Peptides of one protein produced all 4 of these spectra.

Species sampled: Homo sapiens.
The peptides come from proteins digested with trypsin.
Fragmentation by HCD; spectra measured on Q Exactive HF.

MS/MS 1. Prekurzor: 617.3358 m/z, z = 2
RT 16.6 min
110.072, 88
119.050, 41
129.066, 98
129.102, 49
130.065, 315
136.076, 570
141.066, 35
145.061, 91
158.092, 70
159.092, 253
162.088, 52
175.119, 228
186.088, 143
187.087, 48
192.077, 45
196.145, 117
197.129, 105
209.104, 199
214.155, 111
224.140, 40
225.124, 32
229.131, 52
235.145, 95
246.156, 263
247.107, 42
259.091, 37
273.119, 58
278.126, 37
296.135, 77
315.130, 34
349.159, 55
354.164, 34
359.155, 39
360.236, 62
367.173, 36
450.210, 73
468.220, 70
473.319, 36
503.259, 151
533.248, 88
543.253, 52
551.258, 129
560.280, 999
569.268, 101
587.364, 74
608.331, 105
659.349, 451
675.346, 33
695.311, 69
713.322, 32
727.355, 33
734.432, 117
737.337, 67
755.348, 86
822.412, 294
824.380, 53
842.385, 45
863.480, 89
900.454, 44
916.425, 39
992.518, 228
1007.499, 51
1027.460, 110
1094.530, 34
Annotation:
y1 175.119
y3 360.236
y4 473.319
y5 587.364
y6 734.432
y7 863.480
y8 992.518
y1-NH3 158.092
b2-H2O 224.140
b2-NH3 225.124
b3-NH3 354.164
a2 214.155
p-H2O++ 608.331
Best match: QIEEFNIGKR (prob. 99%)

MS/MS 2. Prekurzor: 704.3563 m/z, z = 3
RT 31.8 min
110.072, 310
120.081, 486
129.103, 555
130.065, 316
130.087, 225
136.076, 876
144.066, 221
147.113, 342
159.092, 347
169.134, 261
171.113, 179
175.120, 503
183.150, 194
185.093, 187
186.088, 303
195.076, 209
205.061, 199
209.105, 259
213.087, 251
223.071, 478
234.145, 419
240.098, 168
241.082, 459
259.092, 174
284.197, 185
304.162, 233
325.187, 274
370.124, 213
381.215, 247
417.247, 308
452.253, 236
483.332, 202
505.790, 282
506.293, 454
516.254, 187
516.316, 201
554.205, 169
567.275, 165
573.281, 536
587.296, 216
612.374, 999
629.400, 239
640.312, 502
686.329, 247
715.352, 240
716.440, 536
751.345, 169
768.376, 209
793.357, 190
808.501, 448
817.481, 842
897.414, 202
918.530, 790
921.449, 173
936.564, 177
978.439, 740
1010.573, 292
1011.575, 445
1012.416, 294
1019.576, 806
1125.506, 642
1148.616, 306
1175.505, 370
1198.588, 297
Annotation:
y1 147.113
y2 234.145
y3 381.215
y4 452.253
y6 640.312
y7 768.376
y8 897.414
y10 1175.505
b4 483.332
b5 612.374
b7 808.501
b8 936.564
y1-H2O 129.103
y1-NH3 130.087
y7-NH3 751.345
b2-H2O++ 120.081
internal-PVQ 325.187
immonium Y 136.076
Best match: KQLIEPVQYDEQGMAFSK (prob. 99%)

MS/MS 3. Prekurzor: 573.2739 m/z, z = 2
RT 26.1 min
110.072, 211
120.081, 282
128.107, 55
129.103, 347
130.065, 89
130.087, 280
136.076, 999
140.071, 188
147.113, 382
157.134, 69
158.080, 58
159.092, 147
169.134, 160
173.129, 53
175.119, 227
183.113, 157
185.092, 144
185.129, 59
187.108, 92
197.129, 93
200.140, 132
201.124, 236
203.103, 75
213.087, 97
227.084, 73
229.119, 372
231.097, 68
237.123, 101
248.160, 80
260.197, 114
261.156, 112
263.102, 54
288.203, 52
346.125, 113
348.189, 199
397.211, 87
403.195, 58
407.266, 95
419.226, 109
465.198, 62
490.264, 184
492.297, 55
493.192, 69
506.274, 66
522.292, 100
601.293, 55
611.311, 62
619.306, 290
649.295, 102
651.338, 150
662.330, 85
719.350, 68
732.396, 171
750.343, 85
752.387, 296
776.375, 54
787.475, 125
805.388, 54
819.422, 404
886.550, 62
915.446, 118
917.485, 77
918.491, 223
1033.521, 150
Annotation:
y1 147.113
y2 260.197
y3 407.266
y4 522.292
y5 651.338
y6 752.387
y7 915.446
b2 231.097
y1-H2O 129.103
y1-NH3 130.087
b2-H2O 213.087
a2 203.103
internal-TED 346.125
internal-TEDF 493.192
immonium F 120.081
immonium Y 136.076
Best match: ETYTEDFIK (prob. 99%)

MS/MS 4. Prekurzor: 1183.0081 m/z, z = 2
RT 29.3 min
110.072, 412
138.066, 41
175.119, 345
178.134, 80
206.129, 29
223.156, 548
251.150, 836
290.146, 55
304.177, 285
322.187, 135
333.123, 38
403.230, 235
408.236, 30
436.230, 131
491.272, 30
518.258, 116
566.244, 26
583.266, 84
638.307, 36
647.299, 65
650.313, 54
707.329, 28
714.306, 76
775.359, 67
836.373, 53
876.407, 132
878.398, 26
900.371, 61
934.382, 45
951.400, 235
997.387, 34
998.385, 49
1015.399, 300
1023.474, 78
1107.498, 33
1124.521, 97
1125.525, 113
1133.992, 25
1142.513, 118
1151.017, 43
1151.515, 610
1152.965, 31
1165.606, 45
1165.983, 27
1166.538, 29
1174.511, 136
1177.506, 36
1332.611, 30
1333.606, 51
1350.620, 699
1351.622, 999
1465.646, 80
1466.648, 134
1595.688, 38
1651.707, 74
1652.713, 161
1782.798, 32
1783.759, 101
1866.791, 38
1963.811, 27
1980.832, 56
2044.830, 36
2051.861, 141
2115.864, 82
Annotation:
y1 175.119
y2 290.146
y3 403.230
y4 518.258
y5 647.299
y6 775.359
y7 876.407
y8 1023.474
y9 1124.521
y11 1350.620
y12 1465.646
y14 1651.707
b2 251.150
b3 322.187
b4 436.230
b5 583.266
b6 714.306
b8 900.371
b9 1015.399
y9-NH3 1107.498
y11-H2O 1332.611
b3-H2O 304.177
b5-NH3 566.244
b6-CH4SO 650.313
b7-CH4SO 707.329
b8-CH4SO 836.373
b9-CH4SO 951.400
b9-H2O 997.387
b16-CH4SO 1783.759
a2 223.156
a4 408.236
internal-ANM[Oxidation] 333.123
immonium H 110.072
y9 13C 1125.525
y11 13C 1351.622
y12 13C 1466.648
Best match: HLANM[Oxidation]MGEDPETFTQEDIDR (prob. 98%)

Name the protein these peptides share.
Small ribosomal subunit protein uS9m (MRPS9, P82933).

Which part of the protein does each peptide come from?
ETYTEDFIK (67-75), QIEEFNIGKR (77-86), HLANMMGEDPETFTQEDIDR (87-106), KQLIEPVQYDEQGMAFSK (254-271).

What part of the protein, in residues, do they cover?
The peptides include 57 of the 396 residues of the protein (14%).